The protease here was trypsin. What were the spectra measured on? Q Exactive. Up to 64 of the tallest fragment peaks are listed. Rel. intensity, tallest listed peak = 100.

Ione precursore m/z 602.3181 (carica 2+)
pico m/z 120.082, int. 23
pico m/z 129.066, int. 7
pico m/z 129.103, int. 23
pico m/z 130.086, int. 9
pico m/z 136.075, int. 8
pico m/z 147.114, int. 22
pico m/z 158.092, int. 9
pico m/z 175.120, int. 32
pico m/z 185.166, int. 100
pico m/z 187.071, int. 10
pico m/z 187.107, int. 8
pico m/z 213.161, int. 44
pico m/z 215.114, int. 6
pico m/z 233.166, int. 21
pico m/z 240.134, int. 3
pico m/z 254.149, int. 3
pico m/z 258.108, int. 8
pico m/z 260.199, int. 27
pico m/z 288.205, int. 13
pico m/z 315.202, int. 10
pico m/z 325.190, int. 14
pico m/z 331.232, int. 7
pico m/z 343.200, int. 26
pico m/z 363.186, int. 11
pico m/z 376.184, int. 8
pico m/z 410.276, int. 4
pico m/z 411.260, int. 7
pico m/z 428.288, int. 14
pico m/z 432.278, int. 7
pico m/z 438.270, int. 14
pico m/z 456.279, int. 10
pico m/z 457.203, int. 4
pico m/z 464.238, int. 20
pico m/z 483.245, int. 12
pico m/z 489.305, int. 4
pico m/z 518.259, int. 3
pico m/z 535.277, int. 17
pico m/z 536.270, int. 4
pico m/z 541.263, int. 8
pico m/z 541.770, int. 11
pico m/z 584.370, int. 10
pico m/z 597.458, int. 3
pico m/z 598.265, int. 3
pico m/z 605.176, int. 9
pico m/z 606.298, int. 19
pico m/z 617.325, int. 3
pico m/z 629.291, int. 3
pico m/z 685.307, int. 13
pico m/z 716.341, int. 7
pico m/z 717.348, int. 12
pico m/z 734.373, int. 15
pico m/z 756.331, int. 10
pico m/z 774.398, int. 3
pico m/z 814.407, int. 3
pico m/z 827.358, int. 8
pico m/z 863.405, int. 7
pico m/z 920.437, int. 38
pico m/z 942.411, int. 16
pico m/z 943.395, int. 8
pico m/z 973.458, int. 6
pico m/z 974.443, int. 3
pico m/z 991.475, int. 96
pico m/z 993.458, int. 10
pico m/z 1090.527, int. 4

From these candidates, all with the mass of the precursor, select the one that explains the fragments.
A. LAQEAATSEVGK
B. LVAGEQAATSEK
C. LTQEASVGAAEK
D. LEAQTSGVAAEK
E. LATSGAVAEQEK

The peptide is LVAGEQAATSEK (B).

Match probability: 99%
Peak identities: 185.166 = a2, 991.475 = y10, 213.161 = b2, 920.437 = y9, 129.103 = y1-H2O, 147.114 = y1, 464.238 = y4, 535.277 = y5, 734.373 = y7, 717.348 = y7-NH3, 363.186 = y3, 187.071 = internal GE, 130.086 = y1-NH3, 258.108 = internal EQ, 129.066 = internal AG, 863.405 = y8, 973.458 = y10-H2O, 974.443 = y10-NH3